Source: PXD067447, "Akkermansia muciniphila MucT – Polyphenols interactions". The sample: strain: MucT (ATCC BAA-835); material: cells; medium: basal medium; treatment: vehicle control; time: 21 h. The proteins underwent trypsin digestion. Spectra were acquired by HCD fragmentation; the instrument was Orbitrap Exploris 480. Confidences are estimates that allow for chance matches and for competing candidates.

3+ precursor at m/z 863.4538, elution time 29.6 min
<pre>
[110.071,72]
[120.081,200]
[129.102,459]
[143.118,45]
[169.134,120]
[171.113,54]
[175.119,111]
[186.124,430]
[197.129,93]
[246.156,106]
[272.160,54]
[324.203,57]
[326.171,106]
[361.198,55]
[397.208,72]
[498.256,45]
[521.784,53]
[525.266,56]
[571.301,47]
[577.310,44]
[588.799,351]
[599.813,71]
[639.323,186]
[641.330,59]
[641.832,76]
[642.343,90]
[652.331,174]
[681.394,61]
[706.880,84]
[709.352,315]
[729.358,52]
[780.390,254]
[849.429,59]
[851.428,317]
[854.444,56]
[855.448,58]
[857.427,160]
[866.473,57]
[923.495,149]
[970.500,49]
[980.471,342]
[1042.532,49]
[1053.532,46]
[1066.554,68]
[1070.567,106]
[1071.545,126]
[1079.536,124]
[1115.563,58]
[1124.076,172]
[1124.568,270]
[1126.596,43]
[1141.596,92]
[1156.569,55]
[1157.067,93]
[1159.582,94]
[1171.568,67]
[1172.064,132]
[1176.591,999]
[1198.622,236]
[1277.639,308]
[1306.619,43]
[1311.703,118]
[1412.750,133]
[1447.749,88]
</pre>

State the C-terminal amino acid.
Arginine (R)

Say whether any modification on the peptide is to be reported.
None to report.

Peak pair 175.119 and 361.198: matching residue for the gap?
The match is tryptophan (W): gap 186.079, residue mass 186.079.

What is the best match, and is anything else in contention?
GVGKPLENAGFAGITPVEAAGPGHWR (0.99)

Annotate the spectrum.
- 110.07: Imm-H
- 120.08: Imm-F
- 129.10: a2
- 143.12: GI-CO internal
- 169.13: PV-CO internal
- 171.11: GI internal
- 175.12: y1
- 186.12: a3
- 197.13: PV internal
- 272.16: GIT internal
- 324.20: b4-H2O
- 326.17: PVE internal
- 361.20: y2
- 397.21: PVEA internal
- 498.26: y3
- 525.27: PLENA internal
- 571.30: b12(2+)
- 588.80: y11(2+)
- 599.81: b13(2+)
- 639.32: y12(2+)
- 652.33: y5
- 681.39: b7
- 706.88: b15(2+)
- 709.35: y6
- 780.39: y7
- 851.43: y8
- 866.47: b9
- 923.50: b10
- 980.47: y9
- 1053.53: b11-NH3
- 1070.57: b11
- 1079.54: y10
- 1115.56: y22-NH3(2+)
- 1124.08: y22(2+)
- 1124.57: b12-NH3
- 1141.60: b12
- 1176.59: y11
- 1198.62: b13
- 1277.64: y12
- 1311.70: b14
- 1412.75: b15
- 1447.75: y14